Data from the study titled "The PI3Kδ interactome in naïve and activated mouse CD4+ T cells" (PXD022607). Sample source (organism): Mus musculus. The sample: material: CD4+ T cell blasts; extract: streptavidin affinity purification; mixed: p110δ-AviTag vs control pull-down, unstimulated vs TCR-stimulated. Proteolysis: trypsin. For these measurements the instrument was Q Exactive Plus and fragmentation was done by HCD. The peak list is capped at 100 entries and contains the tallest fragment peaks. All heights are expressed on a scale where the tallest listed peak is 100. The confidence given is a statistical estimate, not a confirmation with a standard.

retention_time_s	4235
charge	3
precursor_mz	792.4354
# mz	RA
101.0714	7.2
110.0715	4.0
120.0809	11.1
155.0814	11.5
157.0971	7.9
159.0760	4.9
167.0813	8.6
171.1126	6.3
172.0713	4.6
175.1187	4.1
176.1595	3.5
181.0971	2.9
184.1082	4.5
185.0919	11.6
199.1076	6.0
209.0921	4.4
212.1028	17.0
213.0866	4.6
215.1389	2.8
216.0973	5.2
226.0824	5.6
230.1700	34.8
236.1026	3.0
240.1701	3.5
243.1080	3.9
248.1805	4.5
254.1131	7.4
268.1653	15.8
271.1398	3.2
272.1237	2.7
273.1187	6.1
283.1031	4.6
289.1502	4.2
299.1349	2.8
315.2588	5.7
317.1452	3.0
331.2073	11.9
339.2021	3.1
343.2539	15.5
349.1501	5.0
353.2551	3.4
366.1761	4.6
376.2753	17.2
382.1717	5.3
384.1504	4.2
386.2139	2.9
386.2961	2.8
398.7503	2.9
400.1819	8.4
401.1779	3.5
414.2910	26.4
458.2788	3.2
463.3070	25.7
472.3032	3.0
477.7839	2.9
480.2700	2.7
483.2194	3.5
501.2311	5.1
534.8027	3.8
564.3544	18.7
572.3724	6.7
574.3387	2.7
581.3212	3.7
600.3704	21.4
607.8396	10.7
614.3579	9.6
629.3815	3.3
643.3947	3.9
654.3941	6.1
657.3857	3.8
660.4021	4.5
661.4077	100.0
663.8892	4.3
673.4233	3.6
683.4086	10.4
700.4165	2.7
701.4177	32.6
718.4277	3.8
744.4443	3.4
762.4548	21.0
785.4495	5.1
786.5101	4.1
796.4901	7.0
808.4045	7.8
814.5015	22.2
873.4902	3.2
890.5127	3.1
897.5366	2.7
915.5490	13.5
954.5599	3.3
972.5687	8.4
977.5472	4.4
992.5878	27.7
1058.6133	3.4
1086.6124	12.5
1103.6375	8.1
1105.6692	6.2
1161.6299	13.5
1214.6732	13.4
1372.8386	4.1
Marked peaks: 376.28 (y1 +K(tmt)); 463.31 (y2 +S); 564.35 (y3 +T); 661.41 (y4 +P); 331.21 (y4++); 762.45 (y5 +T); 890.51 (y6 +Q); 977.55 (y7 +S); 1161.63 (y9 +PS); 581.32 (y9++); 343.25 (b1 +(tmt)-L); 414.29 (b2 +A); 600.37 (b3 +W); 701.42 (b4 +T); 814.50 (b5 +L); 915.55 (b6 +T); 972.57 (b7 +G); 1086.61 (b8 +N); 1214.67 (b9 +Q); 643.39 (y4-H2O); 744.44 (y5-H2O); 873.49 (y6-NH3); 480.27 (y7-H2O++); 683.41 (b4-H2O); 796.49 (b5-H2O); 897.54 (b6-H2O); 954.56 (b7-H2O); 315.26 (a1); 386.30 (a2); 572.37 (a3); 673.42 (a4); 786.51 (a5); 1058.61 (a8); 157.10 (internal PS-CO); 159.08 (internal TG); 167.08 (internal PS-H2O); 171.11 (internal TP-CO); 172.07 (internal GN); 181.10 (internal TP-H2O); 185.09 (internal PS); 199.11 (internal TP); 215.14 (internal TL); 216.10 (internal SQ); 243.11 (internal NQ); 254.11 (internal PSS-H2O); 272.12 (internal PSS); 273.12 (internal TGN); 299.13 (internal SQT-H2O); 317.15 (internal SQT); 400.18 (internal QPSS); 401.18 (internal TGNQ); 501.23 (internal PSSQT); 101.07 (imm Q); 230.17 (intact tag)
Suggested sequence: (tmt)-LAWTLTGNQPSSQTPTSK(tmt)
Probability correct: 0.99
Modifications: a TMT 6/10/11-plex tag on the N-terminus and a TMT 6/10/11-plex tag on K18 | Formula: C99[13C]8H173N25[15N]2O33 | Theoretical neutral mass: 2374.2898 Da | Precursor error: -2.3 ppm | Share of listed intensity explained: 69% | Bonds covered: 16 of 17 | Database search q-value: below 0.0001 | Species: Mus musculus | Stretches of unproven order: P10-S11